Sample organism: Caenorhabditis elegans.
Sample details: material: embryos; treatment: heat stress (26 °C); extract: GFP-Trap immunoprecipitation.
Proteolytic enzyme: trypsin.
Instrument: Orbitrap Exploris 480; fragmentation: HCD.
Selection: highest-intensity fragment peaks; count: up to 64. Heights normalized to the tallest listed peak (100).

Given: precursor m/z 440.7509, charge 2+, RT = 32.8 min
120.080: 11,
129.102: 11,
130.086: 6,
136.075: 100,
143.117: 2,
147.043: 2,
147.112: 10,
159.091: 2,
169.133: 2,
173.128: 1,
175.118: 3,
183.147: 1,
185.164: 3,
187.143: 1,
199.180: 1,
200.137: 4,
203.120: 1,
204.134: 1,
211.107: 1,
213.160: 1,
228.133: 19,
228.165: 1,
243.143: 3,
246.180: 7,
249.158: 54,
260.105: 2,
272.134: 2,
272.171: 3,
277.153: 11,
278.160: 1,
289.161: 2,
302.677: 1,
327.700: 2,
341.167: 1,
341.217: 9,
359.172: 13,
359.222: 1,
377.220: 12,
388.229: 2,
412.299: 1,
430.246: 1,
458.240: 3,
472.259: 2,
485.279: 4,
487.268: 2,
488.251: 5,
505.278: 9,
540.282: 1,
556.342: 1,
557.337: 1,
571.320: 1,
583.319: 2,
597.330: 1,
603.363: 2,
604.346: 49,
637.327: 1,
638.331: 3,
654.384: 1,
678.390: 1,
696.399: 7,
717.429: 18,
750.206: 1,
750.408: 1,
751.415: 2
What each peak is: y1-H2O at 129.102 | y1-NH3 at 130.086 | immonium Y at 136.075 | y1 at 147.112 | LV-CO internal at 185.164 | VQ-CO internal at 200.137 | LV internal at 213.160 | VQ internal at 228.133 | y2 at 246.180 | a2 at 249.158 | QM internal at 260.105 | b2 at 277.153 | y5 2+ at 302.677 | LVQ internal at 341.217 | VQM internal at 359.172 | y6 2+ at 359.222 | y3 at 377.220 | VQMV internal at 458.240 | LVQM internal at 472.259 | y4-H2O at 487.268 | y4-NH3 at 488.251 | y4 at 505.278 | y5 at 604.346 | y6 at 717.429
Assignment: YLVQMVK
Match confidence: 99%
Formula: C41H69N9O10S; Calculated monoisotopic mass: 879.4888 Da; Mass error: -1.8 ppm; Intensity explained: 81%; Backbone bonds with an ion: 6 of 6; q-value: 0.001; Source protein: DnaJ homolog subfamily C member 2 (dnj-11, Q94216); Position in protein: 580-586; Species: Caenorhabditis elegans; Order not shown by the fragments: none